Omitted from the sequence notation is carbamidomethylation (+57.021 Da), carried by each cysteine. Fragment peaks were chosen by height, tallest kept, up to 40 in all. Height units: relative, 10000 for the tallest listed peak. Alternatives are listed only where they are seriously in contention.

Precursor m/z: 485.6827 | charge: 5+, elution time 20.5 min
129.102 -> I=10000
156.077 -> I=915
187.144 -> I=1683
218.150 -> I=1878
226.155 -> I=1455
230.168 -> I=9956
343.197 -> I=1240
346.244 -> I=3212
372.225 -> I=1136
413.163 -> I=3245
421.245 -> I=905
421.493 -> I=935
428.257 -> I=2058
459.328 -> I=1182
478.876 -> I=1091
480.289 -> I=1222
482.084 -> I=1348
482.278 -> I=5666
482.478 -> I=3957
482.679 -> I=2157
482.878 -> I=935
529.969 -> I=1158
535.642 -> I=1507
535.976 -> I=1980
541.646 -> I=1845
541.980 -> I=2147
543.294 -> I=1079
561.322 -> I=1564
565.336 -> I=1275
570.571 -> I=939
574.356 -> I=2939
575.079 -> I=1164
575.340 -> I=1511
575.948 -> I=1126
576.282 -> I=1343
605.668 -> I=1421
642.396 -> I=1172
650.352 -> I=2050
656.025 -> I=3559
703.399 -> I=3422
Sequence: KKQEKTPKTPKGPSSVEDIKAK [0.90]
Molecular formula: C106H186N30O34 | Calculated mass: 2423.3748 Da | Mass error: +1.0 ppm | Bond coverage: 9 of 21 | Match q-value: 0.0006 | Protein's organism: Homo sapiens | Measured neutral mass: 2423.377 Da
Fragment matches: b_2++ 129.102, y_2 218.150, int(PK) 226.155, y_4++ 230.168, y_6-H2O++ 343.197, y_3 346.244, b_6++ 372.225, y_4 459.328, prec-H2O^5 482.084, prec-NH3^5 482.278, prec-NH3^5 iso1 482.478, prec-NH3^5 iso2 482.679, prec-NH3^5 iso3 482.878, b_15+++ 541.646, b_15+++ iso1 541.980, y_16+++ 561.322, y_5 574.356, b_10-NH3++ 575.340, b_5 642.396, b_18+++ 656.025, y_6 703.399

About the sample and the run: The sample derives from Homo sapiens. Sample details: strain: HEK 293T; extract: chymotrypsin digest. The peptides come from proteins digested with chymotrypsin. Note that the data were acquired on Q Exactive with HCD fragmentation.